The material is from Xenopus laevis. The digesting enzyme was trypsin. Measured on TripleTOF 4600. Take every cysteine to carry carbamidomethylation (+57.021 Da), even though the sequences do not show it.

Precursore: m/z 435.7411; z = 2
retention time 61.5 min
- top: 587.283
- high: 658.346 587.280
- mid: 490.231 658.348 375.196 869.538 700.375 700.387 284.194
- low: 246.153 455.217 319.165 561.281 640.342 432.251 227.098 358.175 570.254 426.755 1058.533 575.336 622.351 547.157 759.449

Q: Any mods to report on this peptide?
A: Nope.

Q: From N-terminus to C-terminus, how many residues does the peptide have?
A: Its length is 8 residues.

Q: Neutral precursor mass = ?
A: In daltons, 869.468, from (m/z − 1.00728) × 2.

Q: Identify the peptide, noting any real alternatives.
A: GLLPDEAR
Reliability: high
Alternatives: none

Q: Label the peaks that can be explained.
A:
- 246.15: y(2)
- 375.20: y(3)
- 490.23: y(4)
- 587.28: y(5)
- 700.38: y(6)
- 284.19: b(3)
- 358.18: y(3)-NH3
- 570.25: y(5)-NH3